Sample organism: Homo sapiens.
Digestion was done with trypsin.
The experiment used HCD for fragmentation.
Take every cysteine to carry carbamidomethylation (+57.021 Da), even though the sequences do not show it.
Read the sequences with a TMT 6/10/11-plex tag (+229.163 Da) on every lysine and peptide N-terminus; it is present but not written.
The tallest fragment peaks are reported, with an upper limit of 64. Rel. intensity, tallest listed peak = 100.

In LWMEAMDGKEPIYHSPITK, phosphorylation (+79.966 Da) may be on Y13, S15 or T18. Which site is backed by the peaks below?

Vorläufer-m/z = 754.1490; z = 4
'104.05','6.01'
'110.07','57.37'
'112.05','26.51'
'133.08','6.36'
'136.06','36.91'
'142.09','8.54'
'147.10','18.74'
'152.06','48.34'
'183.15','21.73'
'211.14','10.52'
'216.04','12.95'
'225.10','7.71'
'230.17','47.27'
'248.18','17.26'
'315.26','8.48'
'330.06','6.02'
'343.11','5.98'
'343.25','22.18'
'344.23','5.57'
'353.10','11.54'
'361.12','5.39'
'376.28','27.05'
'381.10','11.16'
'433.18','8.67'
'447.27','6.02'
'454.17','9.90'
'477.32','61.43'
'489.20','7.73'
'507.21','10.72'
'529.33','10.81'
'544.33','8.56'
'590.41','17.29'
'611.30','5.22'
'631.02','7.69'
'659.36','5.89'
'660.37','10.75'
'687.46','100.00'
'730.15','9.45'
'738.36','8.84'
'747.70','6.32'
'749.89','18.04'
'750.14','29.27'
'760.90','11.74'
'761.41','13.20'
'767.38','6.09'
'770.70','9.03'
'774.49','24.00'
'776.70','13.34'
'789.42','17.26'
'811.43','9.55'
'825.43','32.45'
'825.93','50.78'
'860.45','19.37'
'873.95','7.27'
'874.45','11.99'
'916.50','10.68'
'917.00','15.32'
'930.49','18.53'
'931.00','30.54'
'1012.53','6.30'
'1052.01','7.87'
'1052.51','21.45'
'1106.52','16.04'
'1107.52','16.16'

Answer: Y13 (LWMEAMDGKEPIY[+79.9663]HSPITK). Take y5 at 774.49 and b13²⁺ at 1052.01: this evidence fits Y13 and not S15. It is Y13, and not T18, that fits y2 at 477.32, y4 at 687.46 and y5 at 774.49.

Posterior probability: 0.98
Annotated peaks: [(104.05, "immonium M"), (110.07, "immonium H"), (183.15, "int. PI-CO"), (211.14, "int. PI"), (216.04, "immonium Y(ph)"), (225.10, "int. HS"), (230.17, "intact tag"), (315.26, "a1"), (343.25, "b1"), (344.23, "y4²⁺"), (353.10, "int. Y[+79.9663]H-CO"), (376.28, "y1"), (381.10, "int. Y[+79.9663]H"), (447.27, "y6-H2O²⁺"), (454.17, "int. PIY[+79.9663]"), (477.32, "y2"), (529.33, "b2"), (544.33, "int. GKE"), (590.41, "y3"), (659.36, "int. DGKE"), (660.37, "b3"), (687.46, "y4"), (749.89, "prec-NH3⁴⁺"), (750.14, "prec-NH3⁴⁺ 13C"), (760.90, "b9²⁺"), (761.41, "b9²⁺ 13C"), (774.49, "y5"), (789.42, "b4"), (825.43, "b10²⁺"), (825.93, "b10²⁺ 13C"), (860.45, "b5"), (873.95, "b11²⁺"), (874.45, "b11²⁺ 13C"), (930.49, "b12²⁺"), (931.00, "b12²⁺ 13C"), (1052.01, "b13²⁺"), (1106.52, "b7"), (1107.52, "b7 13C")]